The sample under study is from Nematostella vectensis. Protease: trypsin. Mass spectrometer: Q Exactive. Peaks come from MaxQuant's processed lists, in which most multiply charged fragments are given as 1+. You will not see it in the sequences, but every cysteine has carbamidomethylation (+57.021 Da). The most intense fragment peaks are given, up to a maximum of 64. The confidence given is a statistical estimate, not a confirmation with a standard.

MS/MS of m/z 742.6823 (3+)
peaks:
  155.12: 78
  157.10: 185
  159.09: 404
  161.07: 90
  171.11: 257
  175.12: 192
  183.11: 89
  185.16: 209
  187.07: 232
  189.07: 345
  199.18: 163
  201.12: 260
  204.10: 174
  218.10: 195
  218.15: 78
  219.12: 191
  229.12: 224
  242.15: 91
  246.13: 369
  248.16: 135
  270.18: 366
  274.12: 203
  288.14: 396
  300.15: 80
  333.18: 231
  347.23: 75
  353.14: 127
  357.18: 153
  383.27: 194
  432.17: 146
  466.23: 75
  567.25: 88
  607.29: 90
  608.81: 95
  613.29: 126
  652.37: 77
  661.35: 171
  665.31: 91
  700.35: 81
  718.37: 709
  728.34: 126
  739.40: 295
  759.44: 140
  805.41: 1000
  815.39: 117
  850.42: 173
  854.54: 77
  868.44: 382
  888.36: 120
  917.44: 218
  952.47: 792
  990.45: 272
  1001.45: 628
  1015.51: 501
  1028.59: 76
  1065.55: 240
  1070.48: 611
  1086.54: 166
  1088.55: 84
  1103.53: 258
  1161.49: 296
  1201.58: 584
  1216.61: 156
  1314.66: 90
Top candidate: CIGFHTDGLCLFSGAQDSLK 90%
Precursor mass error: +0.2 ppm
Intensity explained: 32%
Bonds covered: 9 of 19
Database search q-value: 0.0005
Protein match: Katanin p80 WD40 repeat-containing subunit B1 (KATNB1, A7SV12)
Protein positions: 234-253
Taxon: Nematostella vectensis
Residues the ladder does not order: C1-I2, G3-G8, A15-D17, S18-K20
Marked peaks: 246.13 a2 | 274.12 b2 | 347.23 y3 | 613.29 y11 2+ | 661.35 y6 | 700.35 y7-H2O | 718.37 y7 | 805.41 y8 | 888.36 b8 | 952.47 y9 | 1001.45 b9 | 1065.55 y10 | 1161.49 b10